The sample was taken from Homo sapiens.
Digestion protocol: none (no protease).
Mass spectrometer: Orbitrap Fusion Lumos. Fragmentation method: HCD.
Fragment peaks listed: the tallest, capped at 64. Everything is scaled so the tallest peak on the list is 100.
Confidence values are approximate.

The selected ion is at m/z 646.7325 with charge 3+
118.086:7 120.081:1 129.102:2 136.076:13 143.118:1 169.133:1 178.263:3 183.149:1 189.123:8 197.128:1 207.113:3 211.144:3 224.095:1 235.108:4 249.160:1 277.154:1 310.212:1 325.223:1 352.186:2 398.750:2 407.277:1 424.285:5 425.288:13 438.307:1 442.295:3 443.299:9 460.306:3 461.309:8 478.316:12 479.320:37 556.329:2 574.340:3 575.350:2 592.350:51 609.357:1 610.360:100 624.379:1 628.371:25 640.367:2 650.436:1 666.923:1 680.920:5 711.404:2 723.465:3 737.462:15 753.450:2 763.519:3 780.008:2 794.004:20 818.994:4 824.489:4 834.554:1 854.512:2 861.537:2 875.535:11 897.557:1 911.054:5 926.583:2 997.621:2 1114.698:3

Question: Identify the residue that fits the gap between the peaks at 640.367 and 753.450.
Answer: The interval measures 113.083 and matches leucine or isoleucine (L/I), residue mass 113.084.

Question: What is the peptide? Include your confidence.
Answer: IPVKSDIAPVARLLIYAV, 99%

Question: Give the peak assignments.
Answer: 118.086 is y1+ | 136.076 is imm Y | 183.149 is a2+ | 189.123 is y2+ | 211.144 is b2+ | 310.212 is b3+ | 325.223 is int PVK | 352.186 is y3+ | 438.307 is b4+ | 624.379 is b12++ | 640.367 is b6+ | 650.436 is int PVARLL | 680.920 is b13++ | 737.462 is b14++ | 753.450 is b7+ | 794.004 is b15++ | 824.489 is b8+ | 875.535 is b16++ | 911.054 is b17++ | 1114.698 is y10+